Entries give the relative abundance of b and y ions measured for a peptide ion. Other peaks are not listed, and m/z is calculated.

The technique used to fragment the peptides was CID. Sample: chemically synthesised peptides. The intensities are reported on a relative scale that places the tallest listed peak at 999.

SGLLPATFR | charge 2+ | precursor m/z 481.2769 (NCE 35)
258.145 260 b(3)
296.166 30 y(5)^2+
352.708 80 y(6)^2+
371.229 400 b(4)
409.250 30 y(7)^2+
591.325 999 y(5)
704.409 130 y(6)

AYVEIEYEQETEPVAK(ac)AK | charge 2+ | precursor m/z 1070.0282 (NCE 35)
334.176 10 b(3)
388.255 130 y(3)
459.293 180 y(4)
463.219 30 b(4)
558.361 20 y(5)
576.303 50 b(5)
655.414 999 y(6)
705.345 120 b(6)
784.456 380 y(7)
868.409 160 b(7)
885.504 390 y(8)
903.444 10 y(15)^2+
952.978 30 y(16)^2+
961.457 20 b(16)^2+
996.975 60 b(17)^2+
997.451 270 b(8)
1014.547 290 y(9)
1034.510 20 y(17)^2+
1125.510 220 b(9)
1142.605 300 y(10)
1254.552 320 b(10)
1271.648 270 y(11)
1355.600 250 b(11)
1434.711 270 y(12)
1484.643 410 b(12)
1563.754 190 y(13)
1676.838 40 y(14)
1680.764 120 b(14)
1751.801 100 b(15)
1904.949 30 y(16)
1921.907 170 b(16)
1992.944 30 b(17)

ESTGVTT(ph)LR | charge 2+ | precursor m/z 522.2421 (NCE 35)
175.119 90 y(1)
288.203 90 y(2)
318.130 20 b(3)
335.170 10 y(5)^2+
375.151 20 b(4)
414.205 120 y(7)^2+
457.721 110 y(8)^2+
469.217 160 y(3)
474.219 869 b(5)
570.265 999 y(4)
575.267 20 b(6)
669.333 50 y(5)
726.355 70 y(6)
827.402 40 y(7)
869.365 20 b(8)

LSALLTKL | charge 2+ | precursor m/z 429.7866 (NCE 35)
132.102 170 y(1)
201.123 340 b(2)
260.197 160 y(2)
272.160 160 b(3)
329.729 50 y(6)^2+
361.245 410 y(3)
364.239 649 b(7)^2+
373.245 20 y(7)^2+
385.245 370 b(4)
474.329 729 y(4)
498.329 360 b(5)
587.413 350 y(5)
599.376 250 b(6)
658.450 999 y(6)
727.471 819 b(7)
745.482 280 y(7)

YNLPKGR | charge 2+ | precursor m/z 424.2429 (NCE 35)
175.119 60 y(1)
229.148 20 y(4)^2+
232.140 40 y(2)
278.114 699 b(2)
285.690 140 y(5)^2+
308.676 10 b(5)^2+
337.187 20 b(6)^2+
342.711 150 y(6)^2+
360.235 50 y(3)
391.198 160 b(3)
457.288 999 y(4)
570.372 330 y(5)
673.367 20 b(6)
684.415 30 y(6)

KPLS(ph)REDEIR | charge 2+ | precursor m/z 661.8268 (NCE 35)
226.155 30 b(2)
288.203 999 y(2)
339.239 30 b(3)
396.194 60 b(6)^2+
409.212 70 y(6)^2+
417.246 440 y(3)
492.711 30 y(7)^2+
506.237 20 b(4)
518.229 20 b(8)^2+
532.273 150 y(4)
549.253 500 y(8)^2+
574.771 30 b(9)^2+
597.779 290 y(9)^2+
791.381 70 b(6)
817.416 50 y(6)
906.408 290 b(7)
984.415 50 y(7)
1035.451 310 b(8)
1097.499 60 y(8)
1148.535 90 b(9)
1194.551 20 y(9)

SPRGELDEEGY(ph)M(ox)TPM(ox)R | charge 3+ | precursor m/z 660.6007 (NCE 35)
378.188 20 b(7)^2+
419.207 130 y(3)
442.709 30 b(8)^2+
484.174 130 y(7)^2+
507.230 70 b(9)^2+
520.255 70 y(4)
527.257 30 b(5)
535.741 20 b(10)^2+
548.696 50 y(8)^2+
613.217 190 y(9)^2+
640.341 999 b(6)
667.290 30 y(5)
670.730 10 y(10)^2+
730.774 60 b(12)^2+
755.368 70 b(7)
781.297 50 b(13)^2+
884.411 70 b(8)
903.342 20 b(15)^2+
910.320 20 y(6)
967.341 50 y(7)
1013.453 80 b(9)
1070.475 10 b(10)

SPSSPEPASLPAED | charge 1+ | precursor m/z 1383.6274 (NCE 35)
431.177 50 y(4)
456.209 20 b(5)
544.261 20 y(5)
585.251 20 b(6)
631.293 10 y(6)
682.304 90 b(7)
753.341 110 b(8)
799.383 410 y(8)
840.373 60 b(9)
953.457 999 b(10)
1025.479 360 y(10)
1050.510 30 b(11)
1112.511 170 y(11)
1121.547 70 b(12)
1199.543 110 y(12)
1250.590 420 b(13)
1296.595 40 y(13)

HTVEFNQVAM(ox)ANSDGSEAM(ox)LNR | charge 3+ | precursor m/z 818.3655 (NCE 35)
289.162 270 y(2)
338.182 21 b(3)
402.246 354 y(3)
428.701 104 b(7)^2+
447.211 42 y(8)^2+
467.225 104 b(4)
478.235 125 b(8)^2+
504.724 42 y(9)^2+
513.754 208 b(9)^2+
548.240 83 y(10)^2+
549.281 416 y(4)
587.271 312 b(10)^2+
605.262 83 y(11)^2+
614.293 208 b(5)
620.318 708 y(5)
622.790 208 b(11)^2+
640.780 104 y(12)^2+
679.812 229 b(12)^2+
714.298 354 y(13)^2+
723.328 687 b(13)^2+
728.336 83 b(6)
749.361 562 y(6)
780.841 333 b(14)^2+
799.351 125 y(15)^2+
809.352 458 b(15)^2+
836.393 270 y(7)
852.868 250 b(16)^2+
856.395 291 b(7)
863.380 42 y(16)^2+
893.415 458 y(8)
917.389 375 b(17)^2+
920.402 42 y(17)^2+
952.908 375 b(18)^2+
955.463 583 b(8)
993.936 83 y(18)^2+
1008.441 458 y(9)
1026.500 999 b(9)
1058.457 21 y(19)^2+
1082.967 645 b(20)^2+
1095.474 333 y(10)
1107.991 62 y(20)^2+
1139.989 583 b(21)^2+
1173.536 187 b(10)
1209.516 270 y(11)
1244.573 187 b(11)
1280.554 83 y(12)
1358.616 83 b(12)
1427.589 42 y(13)
1498.626 42 y(14)

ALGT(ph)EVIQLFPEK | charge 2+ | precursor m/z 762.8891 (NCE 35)
242.150 40 b(3)
276.155 30 y(2)
373.208 919 y(3)
381.213 10 y(6)^2+
423.164 30 b(4)
487.289 50 y(8)^2+
520.277 999 y(4)
551.811 60 y(9)^2+
552.207 200 b(5)
633.361 400 y(5)
642.318 70 y(10)^2+
651.275 200 b(6)
670.828 180 y(11)^2+
727.371 180 y(12)^2+
874.503 689 y(7)
892.418 130 b(8)
973.572 250 y(8)
1005.502 410 b(9)
1102.614 70 y(9)
1152.570 400 b(10)
1249.623 20 b(11)
1283.628 190 y(10)
1340.650 30 y(11)
1378.665 70 b(12)

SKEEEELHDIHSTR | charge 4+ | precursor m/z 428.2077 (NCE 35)
175.119 80 y(1)
216.134 100 b(2)
250.632 290 y(4)^2+
276.167 30 y(2)
289.147 100 y(7)^3+
302.135 10 b(5)^2+
307.174 999 y(5)^2+
326.842 310 y(8)^3+
328.154 10 b(8)^3+
345.177 60 b(3)
363.199 360 y(3)
364.688 100 y(6)^2+
366.496 60 b(9)^3+
369.856 180 y(9)^3+
404.191 20 b(10)^3+
412.870 190 y(10)^3+
423.198 20 b(7)^2+
433.217 90 y(7)^2+
449.877 220 b(11)^3+
455.885 60 y(11)^3+
474.219 50 b(4)
478.888 40 b(12)^3+
489.759 190 y(8)^2+
491.727 60 b(8)^2+
498.899 220 y(12)^3+
500.258 90 y(4)
512.571 20 b(13)^3+
541.597 40 y(13)^3+
549.241 759 b(9)^2+
554.281 390 y(9)^2+
603.262 70 b(5)
605.783 80 b(10)^2+
613.342 50 y(5)
618.802 60 y(10)^2+
674.312 20 b(11)^2+
728.369 40 y(6)
732.305 110 b(6)
845.389 20 b(7)
865.427 20 y(7)

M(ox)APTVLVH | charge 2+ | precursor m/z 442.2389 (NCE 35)
156.077 110 y(1)
219.080 320 b(2)
255.145 20 y(2)
333.203 180 y(6)^2+
368.229 70 y(3)
417.180 30 b(4)
467.298 30 y(4)
516.249 20 b(5)
568.345 30 y(5)
629.333 10 b(6)
665.398 999 y(6)
728.401 60 b(7)
736.435 20 y(7)

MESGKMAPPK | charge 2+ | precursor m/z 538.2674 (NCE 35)
244.166 190 y(2)
261.090 240 b(2)
336.199 20 y(6)^2+
341.218 649 y(3)
348.122 60 b(3)
364.710 20 y(7)^2+
405.144 20 b(4)
408.226 779 y(8)^2+
412.255 100 y(4)
416.688 40 b(8)^2+
465.215 30 b(9)^2+
472.747 190 y(9)^2+
543.296 30 y(5)
664.279 70 b(6)
671.391 40 y(6)
728.412 160 y(7)
735.316 539 b(7)
815.444 999 y(8)
832.369 150 b(8)
929.422 20 b(9)
944.487 160 y(9)

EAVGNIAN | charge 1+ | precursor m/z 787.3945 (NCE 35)
317.182 25 y(3)
431.225 50 y(4)
471.220 200 b(5)
488.246 225 y(5)
584.304 999 b(6)
587.315 824 y(6)
655.341 774 b(7)